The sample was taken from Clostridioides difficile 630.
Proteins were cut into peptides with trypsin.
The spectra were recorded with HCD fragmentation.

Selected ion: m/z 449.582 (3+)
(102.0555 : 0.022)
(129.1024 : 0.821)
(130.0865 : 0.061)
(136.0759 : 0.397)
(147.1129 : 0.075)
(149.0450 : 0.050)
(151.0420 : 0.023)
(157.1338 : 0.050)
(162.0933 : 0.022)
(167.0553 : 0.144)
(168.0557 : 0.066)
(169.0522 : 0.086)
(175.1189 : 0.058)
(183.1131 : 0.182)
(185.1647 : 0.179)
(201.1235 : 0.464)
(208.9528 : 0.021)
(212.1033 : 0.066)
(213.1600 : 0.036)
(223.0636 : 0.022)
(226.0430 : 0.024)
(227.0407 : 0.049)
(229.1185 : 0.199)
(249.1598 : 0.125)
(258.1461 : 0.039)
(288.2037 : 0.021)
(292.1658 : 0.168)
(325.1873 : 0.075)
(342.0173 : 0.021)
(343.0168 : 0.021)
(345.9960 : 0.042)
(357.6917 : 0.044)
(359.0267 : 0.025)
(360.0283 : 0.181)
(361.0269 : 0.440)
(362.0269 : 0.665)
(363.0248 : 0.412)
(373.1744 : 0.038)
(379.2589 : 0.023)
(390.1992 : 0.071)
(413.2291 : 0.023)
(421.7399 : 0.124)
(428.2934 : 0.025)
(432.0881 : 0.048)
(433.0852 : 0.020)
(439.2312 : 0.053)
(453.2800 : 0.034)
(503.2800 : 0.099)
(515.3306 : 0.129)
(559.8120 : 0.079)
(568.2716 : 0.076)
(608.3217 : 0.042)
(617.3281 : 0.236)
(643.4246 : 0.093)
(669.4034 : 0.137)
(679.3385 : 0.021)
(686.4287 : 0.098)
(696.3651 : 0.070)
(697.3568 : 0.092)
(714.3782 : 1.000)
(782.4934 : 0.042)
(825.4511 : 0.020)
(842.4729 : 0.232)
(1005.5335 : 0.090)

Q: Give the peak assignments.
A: 147.1129 = y1 +K | 390.1992 = y3 +NE | 503.2800 = y4 +L | 617.3281 = y5 +N | 714.3782 = y6 +P | 357.6917 = y6 2+ | 842.4729 = y7 +K | 421.7399 = y7 2+ | 1005.5335 = y8 +Y | 559.8120 = y9 2+ +L | 229.1185 = b2 +LD | 129.1024 = y1-H2O | 130.0865 = y1-NH3 | 258.1461 = y2-H2O | 373.1744 = y3-NH3 | 696.3651 = y6-H2O | 697.3568 = y6-NH3 | 825.4511 = y7-NH3 | 413.2291 = y7-NH3 2+ | 608.3217 = y10-H2O 2+ | 201.1235 = a2 | 212.1033 = PN internal | 292.1658 = YK internal | 325.1873 = PNL internal | 439.2312 = PNLN internal | 453.2800 = KPNL internal | 568.2716 = PNLNE internal | 102.0555 = imm(E) | 136.0759 = imm(Y)

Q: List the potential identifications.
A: LDLYKPNLNEK 99%

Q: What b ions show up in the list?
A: b2.

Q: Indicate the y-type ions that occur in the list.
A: y1, y3, y4, y5, y6, y7, y8 and y9.

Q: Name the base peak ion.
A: The annotation at m/z 714.3782 is y6, which stands for the last 6 residues (PNLNEK), charge 1+.

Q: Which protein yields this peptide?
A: Membrane protein (CD630_00300, Q18CB5), residues 238 to 248.